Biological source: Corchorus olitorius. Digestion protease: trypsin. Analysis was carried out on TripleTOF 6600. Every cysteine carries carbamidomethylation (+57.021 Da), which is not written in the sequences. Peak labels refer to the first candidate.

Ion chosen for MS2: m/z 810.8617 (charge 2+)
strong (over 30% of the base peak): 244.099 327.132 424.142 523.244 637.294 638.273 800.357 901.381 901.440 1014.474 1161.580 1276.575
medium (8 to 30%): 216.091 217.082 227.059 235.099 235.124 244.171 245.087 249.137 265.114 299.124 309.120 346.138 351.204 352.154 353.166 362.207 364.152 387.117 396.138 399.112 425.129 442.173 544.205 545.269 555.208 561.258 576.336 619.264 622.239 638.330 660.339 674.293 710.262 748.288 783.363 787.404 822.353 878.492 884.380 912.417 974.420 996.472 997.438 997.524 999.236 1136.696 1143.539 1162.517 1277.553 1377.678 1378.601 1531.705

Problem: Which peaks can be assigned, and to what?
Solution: 351.20 -> y3 +GFK; 523.24 -> y5 +GD; 637.29 -> y6 +N; 800.36 -> y7 +Y; 901.38 -> y8 +T; 1014.47 -> y9 +L; 1161.58 -> y10 +F; 1276.58 -> y11 +D; 1377.68 -> y12 +T; 244.10 -> b2 +EN; 619.26 -> y6-H2O; 884.38 -> y8-NH3; 996.47 -> y9-H2O; 997.44 -> y9-NH3; 1143.54 -> y10-H2O; 227.06 -> b2-NH3; 327.13 -> b3-H2O; 442.17 -> b4-H2O; 216.09 -> a2; 217.08 -> int(TD); 265.11 -> int(TY); 346.14 -> int(TDF-H2O); 362.21 -> int(FLT); 364.15 -> int(TDF)

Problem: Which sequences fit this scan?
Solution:
1. ENTDFLTYNGDGFK, probability 0.99

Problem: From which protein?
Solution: 23 kDa subunit of oxygen evolving system of photosystem II (COLO4_29888, A0A1R3HCQ1), residues 74 to 87.